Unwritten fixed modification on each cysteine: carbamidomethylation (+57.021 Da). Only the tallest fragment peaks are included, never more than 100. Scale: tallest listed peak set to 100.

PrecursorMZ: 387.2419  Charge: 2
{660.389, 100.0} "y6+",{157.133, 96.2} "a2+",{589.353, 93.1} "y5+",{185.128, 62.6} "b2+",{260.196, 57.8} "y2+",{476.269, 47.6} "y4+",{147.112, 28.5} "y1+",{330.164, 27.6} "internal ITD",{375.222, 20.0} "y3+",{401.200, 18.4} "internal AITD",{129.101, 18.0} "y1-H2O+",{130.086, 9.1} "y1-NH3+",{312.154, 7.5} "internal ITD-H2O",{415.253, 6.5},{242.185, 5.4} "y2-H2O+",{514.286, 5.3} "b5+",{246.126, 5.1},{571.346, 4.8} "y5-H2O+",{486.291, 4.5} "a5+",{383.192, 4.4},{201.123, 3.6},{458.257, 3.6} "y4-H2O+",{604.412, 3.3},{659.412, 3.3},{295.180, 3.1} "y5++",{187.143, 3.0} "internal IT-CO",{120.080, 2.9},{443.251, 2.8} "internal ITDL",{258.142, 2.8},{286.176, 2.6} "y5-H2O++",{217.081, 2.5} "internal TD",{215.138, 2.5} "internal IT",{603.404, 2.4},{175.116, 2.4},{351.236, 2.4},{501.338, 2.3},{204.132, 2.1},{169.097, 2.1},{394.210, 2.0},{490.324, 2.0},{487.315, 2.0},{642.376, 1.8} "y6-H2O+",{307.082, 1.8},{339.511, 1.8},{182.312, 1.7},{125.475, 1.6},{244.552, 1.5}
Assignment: LAITDLK [99%]
Modifications: none
Formula: C35H64N8O11
Precursor error: -0.3 ppm
Cleavages seen: 6 of 6
Species: Caenorhabditis elegans
Precursor neutral mass: 772.469 Da
Order not fixed by the main ion series: none

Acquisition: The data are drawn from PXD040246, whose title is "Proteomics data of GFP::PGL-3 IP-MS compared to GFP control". Source species: Caenorhabditis elegans. Experimental condition: material: embryos; treatment: heat stress (26 °C); extract: GFP-Trap immunoprecipitation. Peptides were produced with trypsin as the protease. The spectra come from Orbitrap Exploris 480, and fragmentation was by HCD.